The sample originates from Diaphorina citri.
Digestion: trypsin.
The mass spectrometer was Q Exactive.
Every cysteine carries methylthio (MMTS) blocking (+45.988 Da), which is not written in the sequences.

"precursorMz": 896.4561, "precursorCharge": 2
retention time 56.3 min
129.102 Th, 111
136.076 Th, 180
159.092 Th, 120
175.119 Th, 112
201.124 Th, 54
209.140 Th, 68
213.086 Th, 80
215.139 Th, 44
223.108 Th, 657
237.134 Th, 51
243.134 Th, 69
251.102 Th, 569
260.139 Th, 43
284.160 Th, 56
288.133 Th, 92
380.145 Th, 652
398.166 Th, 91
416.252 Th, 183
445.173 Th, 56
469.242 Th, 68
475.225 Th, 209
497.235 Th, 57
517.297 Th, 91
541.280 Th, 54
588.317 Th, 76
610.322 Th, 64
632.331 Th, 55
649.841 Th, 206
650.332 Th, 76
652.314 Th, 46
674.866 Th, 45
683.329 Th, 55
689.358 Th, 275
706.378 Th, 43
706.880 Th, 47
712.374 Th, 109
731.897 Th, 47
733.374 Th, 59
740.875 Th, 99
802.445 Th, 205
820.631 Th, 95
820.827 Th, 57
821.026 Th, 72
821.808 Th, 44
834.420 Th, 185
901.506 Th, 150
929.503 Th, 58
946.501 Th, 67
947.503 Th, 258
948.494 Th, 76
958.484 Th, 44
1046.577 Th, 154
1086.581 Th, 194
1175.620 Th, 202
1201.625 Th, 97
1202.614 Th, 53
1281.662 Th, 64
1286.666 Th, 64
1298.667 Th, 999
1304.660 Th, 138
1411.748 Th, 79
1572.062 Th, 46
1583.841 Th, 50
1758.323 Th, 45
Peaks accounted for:
m/z 947.503: y9
m/z 1175.620: y11
m/z 834.420: y8
m/z 416.252: y4
m/z 1046.577: y10
m/z 1304.660: y12
m/z 159.092: imm(W)
m/z 129.102: y1-H2O
m/z 517.297: y5
m/z 588.317: y11 2+
m/z 1286.666: y12-H2O
m/z 733.374: y7
m/z 929.503: y9-H2O
m/z 284.160: b3-H2O
m/z 445.173: internal WEE
m/z 632.331: y6
m/z 201.124: b2
m/z 958.484: b8
Likeliest peptide: ISTWEEVLTTDTPATK (99%)
Modified residues: none | Elemental formula: C79H126N18O29 | Calculated mass: 1790.8938 Da | Share of listed intensity explained: 23% | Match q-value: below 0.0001 | Species: Diaphorina citri | Residues the ladder does not order: I1-S2, T3-W4, P13-K16